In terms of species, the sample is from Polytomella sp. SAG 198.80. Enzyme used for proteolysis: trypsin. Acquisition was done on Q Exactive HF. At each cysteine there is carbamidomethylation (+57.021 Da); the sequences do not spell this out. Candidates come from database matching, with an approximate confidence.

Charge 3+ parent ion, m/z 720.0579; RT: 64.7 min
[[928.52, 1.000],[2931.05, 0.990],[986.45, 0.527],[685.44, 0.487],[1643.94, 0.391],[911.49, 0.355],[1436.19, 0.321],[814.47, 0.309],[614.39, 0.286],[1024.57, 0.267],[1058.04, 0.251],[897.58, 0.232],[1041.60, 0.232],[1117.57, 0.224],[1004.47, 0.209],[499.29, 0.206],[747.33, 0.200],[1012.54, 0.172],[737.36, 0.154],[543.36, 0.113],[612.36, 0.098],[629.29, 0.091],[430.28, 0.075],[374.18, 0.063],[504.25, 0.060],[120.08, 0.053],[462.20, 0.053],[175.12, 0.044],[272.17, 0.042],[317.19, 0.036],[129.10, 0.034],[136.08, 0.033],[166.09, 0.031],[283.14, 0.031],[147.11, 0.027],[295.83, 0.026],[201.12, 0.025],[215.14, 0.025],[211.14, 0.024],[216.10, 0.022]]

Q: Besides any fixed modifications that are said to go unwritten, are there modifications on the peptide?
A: No.

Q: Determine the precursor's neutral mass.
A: 2157.152 Da, which is the difference m/z − 1.00728 multiplied by 3.

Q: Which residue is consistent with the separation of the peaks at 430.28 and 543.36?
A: It works out to 113.08, which fits leucine or isoleucine (L/I) (residue mass 113.08).

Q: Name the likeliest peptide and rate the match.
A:
#1 TPGFTGADLGSLLNEAAILAAR, probability 0.99

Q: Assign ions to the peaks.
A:
120.08 F immonium
175.12 y1
201.12 int. SL
317.19 y3
430.28 y4
504.25 b5
543.36 y5
612.36 y12-H2O++
614.39 y6
685.44 y7
747.33 b8
814.47 y8
911.49 y9-NH3
928.52 y9
986.45 b11-H2O
1004.47 b11
1024.57 y10-NH3
1041.60 y10
1117.57 b12

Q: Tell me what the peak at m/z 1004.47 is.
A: That peak, m/z 1004.47, is b11: the first 11 residues (TPGFTGADLGS), charge 1+.

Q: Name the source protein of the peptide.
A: AAA+ ATPase domain-containing protein (PPAR00522_LOCUS4364, A0A7S0UTL0, Polytomella parva), residues 237 to 258.

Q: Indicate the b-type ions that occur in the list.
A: b5, b8, b11 and b12.

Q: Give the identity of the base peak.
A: The signal at m/z 928.52 is annotated y9: the last 9 residues (NEAAILAAR), charge 1+.